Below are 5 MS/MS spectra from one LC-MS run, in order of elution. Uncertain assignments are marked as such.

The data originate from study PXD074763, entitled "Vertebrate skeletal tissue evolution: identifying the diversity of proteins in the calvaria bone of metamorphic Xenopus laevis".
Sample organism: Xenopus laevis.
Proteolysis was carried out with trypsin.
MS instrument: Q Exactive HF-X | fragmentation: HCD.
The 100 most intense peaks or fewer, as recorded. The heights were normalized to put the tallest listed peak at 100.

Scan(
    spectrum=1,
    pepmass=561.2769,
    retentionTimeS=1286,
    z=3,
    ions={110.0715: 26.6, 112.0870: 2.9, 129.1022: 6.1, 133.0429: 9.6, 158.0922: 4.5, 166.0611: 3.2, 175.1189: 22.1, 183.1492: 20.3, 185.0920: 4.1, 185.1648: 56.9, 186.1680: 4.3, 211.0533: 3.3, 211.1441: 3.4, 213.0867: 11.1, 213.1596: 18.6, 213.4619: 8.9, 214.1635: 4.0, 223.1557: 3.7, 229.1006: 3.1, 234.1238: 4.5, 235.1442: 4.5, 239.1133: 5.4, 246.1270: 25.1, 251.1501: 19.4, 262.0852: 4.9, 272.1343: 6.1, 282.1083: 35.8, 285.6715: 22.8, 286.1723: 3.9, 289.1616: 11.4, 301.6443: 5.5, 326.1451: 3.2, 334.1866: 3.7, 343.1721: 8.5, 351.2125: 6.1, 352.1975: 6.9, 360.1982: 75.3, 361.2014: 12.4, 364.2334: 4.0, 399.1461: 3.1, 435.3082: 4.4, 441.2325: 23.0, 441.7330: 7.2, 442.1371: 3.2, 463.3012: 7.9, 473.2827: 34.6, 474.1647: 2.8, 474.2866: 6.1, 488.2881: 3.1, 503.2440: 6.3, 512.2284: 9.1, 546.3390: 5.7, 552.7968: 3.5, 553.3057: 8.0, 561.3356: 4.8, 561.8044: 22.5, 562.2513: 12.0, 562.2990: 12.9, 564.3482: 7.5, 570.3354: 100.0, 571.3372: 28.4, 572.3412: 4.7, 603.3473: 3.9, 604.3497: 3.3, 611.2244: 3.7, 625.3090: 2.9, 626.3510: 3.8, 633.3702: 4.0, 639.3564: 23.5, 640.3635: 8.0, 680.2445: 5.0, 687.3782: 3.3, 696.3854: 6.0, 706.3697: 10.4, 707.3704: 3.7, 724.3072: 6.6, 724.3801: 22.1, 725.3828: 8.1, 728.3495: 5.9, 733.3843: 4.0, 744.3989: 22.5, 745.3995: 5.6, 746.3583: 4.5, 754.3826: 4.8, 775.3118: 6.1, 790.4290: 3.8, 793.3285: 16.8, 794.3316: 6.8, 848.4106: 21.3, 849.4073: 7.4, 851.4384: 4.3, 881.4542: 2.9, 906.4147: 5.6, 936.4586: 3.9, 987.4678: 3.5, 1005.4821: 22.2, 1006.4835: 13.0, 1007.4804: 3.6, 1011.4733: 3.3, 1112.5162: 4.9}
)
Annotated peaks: immonium H at 110.0715 | immonium R-NH3 at 112.0870 | immonium C(cam) at 133.0429 | y1-NH3 at 158.0922 | y1 at 175.1189 | int(PI-CO) at 183.1492 | a2 at 185.1648 | a2 13C at 186.1680 | int(PI) at 211.1441 | b2 at 213.1596 | b2 13C at 214.1635 | int(LH-CO) at 223.1557 | int(HT) at 239.1133 | int(LH) at 251.1501 | int(TC(+57.02)) at 262.0852 | y2-NH3 at 272.1343 | y5(2+) at 285.6715 | y5(2+) 13C at 286.1723 | y2 at 289.1616 | int(LHT-H2O) at 334.1866 | y3-NH3 at 343.1721 | int(LHT) at 352.1975 | y3 at 360.1982 | y3 13C at 361.2014 | int(ILH) at 364.2334 | int(HTC(+57.02)) at 399.1461 | a4 at 435.3082 | b4 at 463.3012 | y4 at 473.2827 | y4 13C at 474.2866 | int(LHTC(+57.02)) at 512.2284 | b5-H2O at 546.3390 | y5-NH3 at 553.3057 | b5 at 564.3482 | y5 at 570.3354 | y5 13C at 571.3372 | y5 13C2 at 572.3412 | a6 at 696.3854 | b6-H2O at 706.3697 | b6-H2O 13C at 707.3704 | b6 at 724.3801 | b6 13C at 725.3828
Matches:
1. VILHTC(+57.02)P(+15.99)DC(+57.02)PIANR (confidence 60%)
2. VILHTC(+57.02)PDC(+57.02)P(+15.99)IANR (confidence 10%)
3. something unlisted (confidence 30%)

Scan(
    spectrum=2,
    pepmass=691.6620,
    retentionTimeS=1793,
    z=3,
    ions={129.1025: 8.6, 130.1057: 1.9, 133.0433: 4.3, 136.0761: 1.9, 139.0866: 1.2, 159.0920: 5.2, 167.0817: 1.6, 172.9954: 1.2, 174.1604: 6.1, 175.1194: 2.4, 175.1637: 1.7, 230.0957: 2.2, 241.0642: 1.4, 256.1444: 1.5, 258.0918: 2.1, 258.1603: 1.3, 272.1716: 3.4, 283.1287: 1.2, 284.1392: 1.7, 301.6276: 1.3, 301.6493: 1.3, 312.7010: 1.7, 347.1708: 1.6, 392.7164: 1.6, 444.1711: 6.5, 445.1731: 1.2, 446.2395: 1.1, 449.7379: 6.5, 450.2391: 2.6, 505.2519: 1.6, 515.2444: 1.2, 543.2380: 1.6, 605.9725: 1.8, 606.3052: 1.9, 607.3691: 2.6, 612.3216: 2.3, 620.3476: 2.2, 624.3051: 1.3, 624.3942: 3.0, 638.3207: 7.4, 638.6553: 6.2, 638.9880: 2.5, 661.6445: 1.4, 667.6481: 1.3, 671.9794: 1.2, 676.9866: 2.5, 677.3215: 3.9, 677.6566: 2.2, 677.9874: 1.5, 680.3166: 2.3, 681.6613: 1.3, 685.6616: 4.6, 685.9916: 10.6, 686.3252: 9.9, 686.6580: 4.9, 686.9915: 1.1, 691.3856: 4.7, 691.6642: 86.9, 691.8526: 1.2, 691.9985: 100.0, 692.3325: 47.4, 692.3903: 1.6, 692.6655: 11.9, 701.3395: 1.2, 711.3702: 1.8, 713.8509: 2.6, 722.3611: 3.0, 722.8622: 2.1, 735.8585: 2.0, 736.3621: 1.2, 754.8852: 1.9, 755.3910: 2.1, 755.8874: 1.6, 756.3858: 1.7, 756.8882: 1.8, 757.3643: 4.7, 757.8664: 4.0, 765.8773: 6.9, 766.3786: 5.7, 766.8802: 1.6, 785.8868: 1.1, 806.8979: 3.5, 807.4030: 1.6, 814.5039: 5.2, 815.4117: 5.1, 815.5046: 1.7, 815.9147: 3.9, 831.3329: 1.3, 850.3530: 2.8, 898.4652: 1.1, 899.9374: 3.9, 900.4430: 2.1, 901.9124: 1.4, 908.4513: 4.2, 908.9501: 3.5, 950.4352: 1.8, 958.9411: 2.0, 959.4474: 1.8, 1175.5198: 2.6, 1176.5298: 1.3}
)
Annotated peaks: -
Matches: none found

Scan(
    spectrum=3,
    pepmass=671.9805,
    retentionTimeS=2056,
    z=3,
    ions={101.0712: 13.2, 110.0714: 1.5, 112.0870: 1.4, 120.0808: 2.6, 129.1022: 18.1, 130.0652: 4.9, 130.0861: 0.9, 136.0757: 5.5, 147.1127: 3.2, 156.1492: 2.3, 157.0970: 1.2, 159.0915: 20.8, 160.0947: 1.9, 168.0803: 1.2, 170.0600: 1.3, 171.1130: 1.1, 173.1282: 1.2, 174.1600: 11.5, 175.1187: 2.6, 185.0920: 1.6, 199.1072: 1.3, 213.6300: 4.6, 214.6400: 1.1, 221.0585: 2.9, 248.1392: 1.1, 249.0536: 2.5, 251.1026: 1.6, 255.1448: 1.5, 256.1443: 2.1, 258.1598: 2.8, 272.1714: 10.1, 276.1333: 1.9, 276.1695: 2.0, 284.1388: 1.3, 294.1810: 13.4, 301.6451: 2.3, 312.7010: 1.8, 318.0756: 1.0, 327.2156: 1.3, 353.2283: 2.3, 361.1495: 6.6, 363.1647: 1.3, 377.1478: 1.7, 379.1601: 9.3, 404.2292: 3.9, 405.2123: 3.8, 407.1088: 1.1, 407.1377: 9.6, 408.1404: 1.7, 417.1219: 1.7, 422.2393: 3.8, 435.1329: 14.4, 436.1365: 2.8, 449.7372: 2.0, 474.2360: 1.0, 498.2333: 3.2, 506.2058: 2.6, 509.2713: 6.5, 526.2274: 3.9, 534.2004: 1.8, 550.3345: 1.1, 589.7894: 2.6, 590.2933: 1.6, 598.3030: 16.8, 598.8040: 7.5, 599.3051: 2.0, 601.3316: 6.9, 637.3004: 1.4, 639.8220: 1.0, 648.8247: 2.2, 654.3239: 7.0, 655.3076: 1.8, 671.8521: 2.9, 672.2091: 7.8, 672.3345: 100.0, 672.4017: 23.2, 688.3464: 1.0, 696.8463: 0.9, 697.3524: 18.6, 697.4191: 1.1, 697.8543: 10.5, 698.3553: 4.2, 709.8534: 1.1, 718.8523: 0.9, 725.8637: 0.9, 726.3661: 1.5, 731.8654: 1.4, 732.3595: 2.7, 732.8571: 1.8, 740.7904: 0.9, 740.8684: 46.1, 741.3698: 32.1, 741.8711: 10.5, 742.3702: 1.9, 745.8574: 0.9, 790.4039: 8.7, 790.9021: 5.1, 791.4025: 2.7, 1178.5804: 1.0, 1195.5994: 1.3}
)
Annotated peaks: immonium R-NH3 at 112.0870 | int(SP-CO) at 157.0970 | immonium W at 159.0915 | immonium W 13C at 160.0947 | int(PT-CO) at 171.1130 | y1 at 175.1187 | int(SP) at 185.0920 | int(PT) at 199.1072 | y3(2+) at 214.6400 | a2 at 221.0585 | b2 at 249.0536 | y2-NH3 at 255.1448 | int(PW-CO) at 256.1443 | y2 at 272.1714 | int(PW) at 284.1388 | y5(2+) at 312.7010 | int(PVR) at 353.2283 | a3 at 407.1377 | a3 13C at 408.1404 | b3-H2O at 417.1219 | b3 at 435.1329 | b3 13C at 436.1365 | y7(2+) at 449.7372 | a4 at 506.2058 | b4 at 534.2004 | y10-NH3(2+) at 589.7894 | y10-NH3(2+) 13C at 590.2933 | y10(2+) at 598.3030 | y10(2+) 13C at 598.8040 | y10(2+) 13C2 at 599.3051 | y11-H2O(2+) at 639.8220 | y11(2+) at 648.8247 | y12-H2O(2+) at 688.3464 | y12(2+) at 697.3524 | y12(2+) 13C at 697.8543 | y12(2+) 13C2 at 698.3553 | y13-H2O(2+) at 731.8654 | y13-NH3(2+) at 732.3595 | y13-NH3(2+) 13C at 732.8571 | y13(2+) at 740.8684 | y13(2+) 13C at 741.3698 | y13(2+) 13C2 at 741.8711 | y13(2+) 13C3 at 742.3702 | y14(2+) at 790.4039 | y14(2+) 13C at 790.9021 | y14(2+) 13C2 at 791.4025 | y10-NH3 at 1178.5804 | y10 at 1195.5994
Matches:
1. C(+47.98)PWVSPTPAENC(+57.02)PVRPR (confidence 85%)
2. something unlisted (confidence 15%)

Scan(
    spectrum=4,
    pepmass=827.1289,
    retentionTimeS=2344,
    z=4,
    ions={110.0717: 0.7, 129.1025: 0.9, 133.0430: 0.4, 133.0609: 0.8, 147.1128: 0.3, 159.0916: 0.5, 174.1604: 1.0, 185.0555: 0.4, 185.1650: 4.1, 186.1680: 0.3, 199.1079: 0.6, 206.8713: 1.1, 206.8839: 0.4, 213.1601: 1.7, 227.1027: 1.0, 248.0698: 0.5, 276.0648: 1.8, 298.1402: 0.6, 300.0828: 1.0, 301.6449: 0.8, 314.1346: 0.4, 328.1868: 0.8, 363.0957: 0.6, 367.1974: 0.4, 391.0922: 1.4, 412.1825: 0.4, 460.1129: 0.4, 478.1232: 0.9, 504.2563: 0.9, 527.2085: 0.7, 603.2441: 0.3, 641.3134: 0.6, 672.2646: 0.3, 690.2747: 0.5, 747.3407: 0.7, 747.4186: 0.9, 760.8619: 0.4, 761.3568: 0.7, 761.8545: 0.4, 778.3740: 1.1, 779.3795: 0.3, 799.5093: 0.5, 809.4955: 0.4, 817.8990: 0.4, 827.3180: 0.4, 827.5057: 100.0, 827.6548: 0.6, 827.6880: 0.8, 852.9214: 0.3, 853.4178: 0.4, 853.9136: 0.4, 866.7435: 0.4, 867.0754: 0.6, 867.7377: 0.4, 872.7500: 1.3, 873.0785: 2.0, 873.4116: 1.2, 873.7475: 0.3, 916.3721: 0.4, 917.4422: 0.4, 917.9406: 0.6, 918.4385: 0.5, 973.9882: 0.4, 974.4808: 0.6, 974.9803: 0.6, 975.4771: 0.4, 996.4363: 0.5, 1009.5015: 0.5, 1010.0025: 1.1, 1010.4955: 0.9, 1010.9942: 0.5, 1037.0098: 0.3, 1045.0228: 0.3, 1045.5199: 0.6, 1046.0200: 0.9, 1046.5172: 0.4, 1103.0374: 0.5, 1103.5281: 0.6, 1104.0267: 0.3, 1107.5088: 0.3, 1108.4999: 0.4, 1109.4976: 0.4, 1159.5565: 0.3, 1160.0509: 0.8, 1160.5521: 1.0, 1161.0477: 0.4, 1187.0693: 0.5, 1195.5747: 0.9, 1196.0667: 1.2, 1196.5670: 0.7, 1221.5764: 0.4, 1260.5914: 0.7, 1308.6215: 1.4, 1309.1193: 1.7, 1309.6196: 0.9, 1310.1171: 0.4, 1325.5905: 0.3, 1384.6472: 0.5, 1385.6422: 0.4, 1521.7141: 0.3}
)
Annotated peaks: immonium H at 110.0717 | y1-H2O at 129.1025 | immonium C(cam) at 133.0430 | y1 at 147.1128 | a2 at 185.1650 | a2 13C at 186.1680 | int(PE-CO) at 199.1079 | b2 at 213.1601 | int(PE) at 227.1027 | int(DC(+57.02)-CO) at 248.0698 | int(DC(+57.02)) at 276.0648 | y7(3+) at 298.1402 | int(SPE) at 314.1346 | b3 at 328.1868 | int(C(+57.02)DS) at 363.0957 | y3 at 367.1974 | int(DC(+57.02)D) at 391.0922 | int(HHH) at 412.1825 | int(DC(+57.02)DS) at 478.1232 | y4 at 504.2563 | int(PEAND) at 527.2085 | b5 at 603.2441 | y5 at 641.3134 | b6-H2O at 672.2646 | b6 at 690.2747 | y12(2+) at 761.3568 | y12(2+) 13C at 761.8545 | y6 at 778.3740 | y6 13C at 779.3795 | y13(2+) at 817.8990 | y14(2+) at 853.4178 | y14(2+) 13C at 853.9136 | y23(3+) at 872.7500 | y23(3+) 13C at 873.0785 | y23(3+) 13C2 at 873.4116 | y23(3+) 13C3 at 873.7475 | b8 at 916.3721 | y15(2+) at 917.9406 | y15(2+) 13C at 918.4385 | y16(2+) at 974.4808 | y16(2+) 13C at 974.9803 | y16(2+) 13C2 at 975.4771 | y17(2+) at 1010.0025 | y17(2+) 13C at 1010.4955 | y17(2+) 13C2 at 1010.9942 | y18(2+) at 1045.5199 | y18(2+) 13C at 1046.0200 | y18(2+) 13C2 at 1046.5172 | y19(2+) at 1103.0374 | y9 at 1108.4999 | y9 13C at 1109.4976 | y20(2+) at 1160.0509 | y20(2+) 13C at 1160.5521 | y20(2+) 13C2 at 1161.0477 | y21-NH3(2+) at 1187.0693 | y21(2+) at 1195.5747 | y21(2+) 13C at 1196.0667 | y21(2+) 13C2 at 1196.5670 | y10 at 1221.5764 | y23(2+) at 1308.6215 | y23(2+) 13C at 1309.1193 | y23(2+) 13C2 at 1309.6196 | y23(2+) 13C3 at 1310.1171 | y11 at 1384.6472 | y11 13C at 1385.6422 | y12 at 1521.7141
Matches:
1. IVDC(+57.02)DSPEANDAALEALHYIN(+0.98)TNHHHGYK (confidence 60%)
2. IVDC(+57.02)DSPEAN(+0.98)DAALEALHYINTNHHHGYK (confidence 20%)
3. IVDC(+57.02)DSPEANDAALEALHYINTN(+0.98)HHHGYK (confidence 10%)

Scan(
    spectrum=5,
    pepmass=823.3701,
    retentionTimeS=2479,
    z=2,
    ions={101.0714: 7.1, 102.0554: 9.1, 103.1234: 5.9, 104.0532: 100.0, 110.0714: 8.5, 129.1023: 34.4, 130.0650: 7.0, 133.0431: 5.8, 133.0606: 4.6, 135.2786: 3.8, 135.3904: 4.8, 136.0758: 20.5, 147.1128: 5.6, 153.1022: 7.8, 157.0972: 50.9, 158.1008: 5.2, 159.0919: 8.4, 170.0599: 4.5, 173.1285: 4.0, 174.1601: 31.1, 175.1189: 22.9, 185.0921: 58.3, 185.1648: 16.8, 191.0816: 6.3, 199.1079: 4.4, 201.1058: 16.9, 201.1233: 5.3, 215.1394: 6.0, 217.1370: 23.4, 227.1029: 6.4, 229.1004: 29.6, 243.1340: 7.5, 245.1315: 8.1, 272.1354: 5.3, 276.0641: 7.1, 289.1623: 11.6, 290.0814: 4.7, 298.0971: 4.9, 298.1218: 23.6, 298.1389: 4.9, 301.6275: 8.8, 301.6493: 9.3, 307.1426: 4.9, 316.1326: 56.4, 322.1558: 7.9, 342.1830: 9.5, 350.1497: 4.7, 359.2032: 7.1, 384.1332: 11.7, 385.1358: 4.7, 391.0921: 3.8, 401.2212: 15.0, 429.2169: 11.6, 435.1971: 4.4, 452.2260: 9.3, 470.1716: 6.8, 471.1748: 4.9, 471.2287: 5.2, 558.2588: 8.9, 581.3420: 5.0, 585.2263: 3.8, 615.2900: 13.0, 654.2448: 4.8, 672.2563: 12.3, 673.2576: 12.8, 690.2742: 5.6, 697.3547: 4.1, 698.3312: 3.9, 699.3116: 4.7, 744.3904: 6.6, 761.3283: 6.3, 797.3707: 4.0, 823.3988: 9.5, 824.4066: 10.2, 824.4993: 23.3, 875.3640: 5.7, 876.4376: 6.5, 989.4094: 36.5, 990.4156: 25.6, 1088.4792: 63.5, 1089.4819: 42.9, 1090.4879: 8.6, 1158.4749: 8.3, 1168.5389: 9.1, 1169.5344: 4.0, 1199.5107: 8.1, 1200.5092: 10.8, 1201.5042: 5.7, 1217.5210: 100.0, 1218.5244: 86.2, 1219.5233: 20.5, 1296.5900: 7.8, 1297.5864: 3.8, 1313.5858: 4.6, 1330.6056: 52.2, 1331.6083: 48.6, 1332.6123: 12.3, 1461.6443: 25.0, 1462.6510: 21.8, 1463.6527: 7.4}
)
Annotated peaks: immonium E at 102.0554 | immonium M at 104.0532 | immonium Y at 136.0758 | a2 at 157.0972 | a2 13C at 158.1008 | y1 at 175.1189 | b2 at 185.0921 | int(PM-CO) at 201.1058 | int(IE-CO) at 215.1394 | int(MI-CO) at 217.1370 | int(PM) at 229.1004 | int(IE) at 243.1340 | int(MI) at 245.1315 | y2-NH3 at 272.1354 | y2 at 289.1623 | b3-H2O at 298.1218 | b3 at 316.1326 | int(PMI) at 342.1830 | a4 at 401.2212 | b4 at 429.2169 | y3-NH3 at 435.1971 | y3 at 452.2260 | int(PMIE) at 471.2287 | b5 at 558.2588 | y4 at 615.2900 | y5-NH3 at 761.3283 | y6 at 875.3640 | y7 at 989.4094 | y7 13C at 990.4156 | y8 at 1088.4792 | y8 13C at 1089.4819 | y8 13C2 at 1090.4879 | y9-H2O at 1199.5107 | y9-H2O 13C at 1200.5092 | y9-H2O 13C2 at 1201.5042 | y9 at 1217.5210 | y9 13C at 1218.5244 | y9 13C2 at 1219.5233 | y10-NH3 at 1313.5858 | y10 at 1330.6056 | y10 13C at 1331.6083 | y10 13C2 at 1332.6123 | y11 at 1461.6443 | y11 13C at 1462.6510 | y11 13C2 at 1463.6527
Matches:
1. SPMIEVNN(-17.03)YYYNR (confidence 50%)
2. SPMIEVN(-17.03)NYYYNR (confidence 10%)
3. something unlisted (confidence 40%)